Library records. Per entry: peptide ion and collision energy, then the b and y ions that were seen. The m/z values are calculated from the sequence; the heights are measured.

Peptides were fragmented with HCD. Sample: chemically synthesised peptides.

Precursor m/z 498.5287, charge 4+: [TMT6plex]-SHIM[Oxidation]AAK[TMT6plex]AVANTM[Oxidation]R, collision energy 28
* 175.119=5.9 y1
* 227.634=11.8 b2 2+
* 284.176=27.4 b3 2+
* 317.202=3.9 b1
* 357.694=45.1 b4 2+
* 393.212=17.7 b5 2+
* 405.242=27.4 b7 3+
* 428.731=7.8 b6 2+
* 428.921=33.3 b8 3+
* 454.261=100.0 b2
* 461.944=27.4 b9 3+
* 475.590=5.9 y11 3+
* 485.623=15.7 b10 3+
* 513.285=19.6 y12 3+
* 523.638=5.9 b11 3+
* 537.245=5.9 y4
* 557.320=3.9 b12 3+
* 567.345=9.8 b3
* 568.326=13.7 y8 2+
* 603.845=13.7 y9 2+
* 607.360=21.6 b7 2+
* 608.282=15.7 y5
* 639.364=33.3 y10 2+
* 707.350=3.9 y6
* 712.881=23.5 y11 2+
* 778.388=3.9 y7

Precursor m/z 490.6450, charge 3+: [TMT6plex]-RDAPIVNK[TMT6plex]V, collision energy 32
* 251.153=72.2 b2 2+
* 286.671=22.2 b3 2+
* 335.198=27.8 b4 2+
* 391.740=66.7 b5 2+
* 441.274=61.1 b6 2+
* 475.344=33.3 y2
* 498.295=33.3 b7 2+
* 501.298=11.1 b2
* 589.387=100.0 y3
* 688.456=50.0 y4
* 782.472=22.2 b5
* 801.540=5.6 y5
* 881.541=5.6 b6
* 898.592=11.1 y6
* 969.629=11.1 y7

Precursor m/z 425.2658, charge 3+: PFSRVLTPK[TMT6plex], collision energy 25
* 237.168=49.0 y2 2+
* 244.634=4.0 b4 2+
* 245.128=5.0 b2
* 287.692=4.0 y3 2+
* 294.169=7.0 b5 2+
* 350.711=23.0 b6 2+
* 376.276=16.0 y1
* 401.235=27.0 b7 2+
* 471.819=1.0 y6 2+
* 473.328=84.0 y2
* 488.262=2.0 b4
* 515.335=59.0 y7 2+
* 574.376=8.0 y3
* 587.330=5.0 b5
* 588.869=100.0 y8 2+
* 700.414=13.0 b6
* 801.462=13.0 b7

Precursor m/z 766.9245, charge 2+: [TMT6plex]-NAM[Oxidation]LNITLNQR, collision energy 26
* 175.119=83.8 y1
* 303.178=13.5 y2
* 344.213=100.0 b1
* 415.250=67.6 b2
* 417.220=24.3 y3
* 530.305=16.2 y4
* 562.286=29.7 b3
* 631.352=40.6 y5
* 675.370=21.6 b4
* 744.436=70.3 y6
* 789.413=27.0 b5
* 858.479=37.8 y7
* 902.497=43.2 b6
* 971.563=45.9 y8
* 1003.544=45.9 b7
* 1116.628=29.7 b8
* 1118.599=27.0 y9
* 1189.636=35.1 y10
* 1358.730=32.4 b10

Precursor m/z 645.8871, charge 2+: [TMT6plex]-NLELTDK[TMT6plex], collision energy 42
* 344.213=56.0 b1
* 376.276=100.0 y1
* 457.297=22.0 b2
* 491.303=16.0 y2
* 586.340=45.0 b3
* 592.350=13.0 y3
* 699.424=19.0 b4
* 705.434=17.0 y4
* 800.472=9.0 b5
* 834.477=9.0 y5
* 915.498=23.0 b6

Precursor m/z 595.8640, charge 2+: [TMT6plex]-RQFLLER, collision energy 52
* 175.119=100.0 y1
* 304.162=7.0 y2
* 386.271=23.0 b1
* 387.745=5.0 b4 2+
* 417.246=5.0 y3
* 444.287=1.0 b5 2+
* 514.330=4.0 b2
* 530.330=4.0 y4
* 661.398=8.0 b3
* 677.398=4.0 y5
* 774.482=3.0 b4
* 805.457=4.0 y6

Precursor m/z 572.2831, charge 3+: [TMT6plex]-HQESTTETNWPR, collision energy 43
* 175.119=19.0 y1
* 184.118=14.0 b1 2+
* 248.147=43.0 b2 2+
* 272.172=37.0 y2
* 312.669=33.0 b3 2+
* 356.185=12.0 b4 2+
* 367.229=100.0 b1
* 458.251=15.0 y3
* 495.288=33.0 b2
* 572.294=23.0 y4
* 624.330=22.0 b3
* 673.342=31.0 y5
* 711.362=8.0 b4
* 802.384=19.0 y6
* 812.410=3.0 b5
* 903.432=16.0 y7
* 1004.480=7.0 y8
* 1091.512=5.0 y9

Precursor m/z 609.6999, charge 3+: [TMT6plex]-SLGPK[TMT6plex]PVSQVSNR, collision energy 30
* 175.119=34.0 y1
* 289.162=2.0 y2
* 317.202=19.0 b1
* 376.194=5.0 y3
* 430.286=20.0 b2
* 471.313=100.0 b5 2+
* 475.262=6.0 y4
* 487.308=15.0 b3
* 519.839=3.0 b6 2+
* 569.373=30.0 b7 2+
* 603.321=4.0 y5
* 612.889=15.0 b8 2+
* 670.896=25.0 y10 2+
* 676.919=34.0 b9 2+
* 690.353=19.0 y6
* 699.407=32.0 y11 2+
* 726.453=25.0 b10 2+
* 755.949=25.0 y12 2+
* 769.969=21.0 b11 2+
* 789.421=4.0 y7
* 826.990=37.0 b12 2+
* 886.474=54.0 y8

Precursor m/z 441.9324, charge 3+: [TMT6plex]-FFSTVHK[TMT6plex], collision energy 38
* 257.171=90.0 y2 2+
* 306.705=4.0 y3 2+
* 376.276=100.0 y1
* 377.239=29.0 b1
* 400.745=2.0 y5 2+
* 474.279=2.0 y6 2+
* 513.335=73.0 y2
* 524.307=27.0 b2
* 611.339=40.0 b3
* 712.387=40.0 b4
* 800.483=2.0 y5
* 811.455=7.0 b5

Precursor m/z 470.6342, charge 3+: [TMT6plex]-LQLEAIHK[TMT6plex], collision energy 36
* 257.171=100.0 y2 2+
* 313.713=6.0 y3 2+
* 343.254=14.0 b1
* 349.232=4.0 y4 2+
* 376.276=84.0 y1
* 471.313=52.0 b2
* 513.335=85.0 y2
* 517.813=1.0 b7 2+
* 584.397=34.0 b3
* 626.419=9.0 y3
* 697.456=7.0 y4
* 713.440=63.0 b4
* 784.477=52.0 b5
* 826.498=2.0 y5
* 897.561=9.0 b6
* 939.582=1.0 y6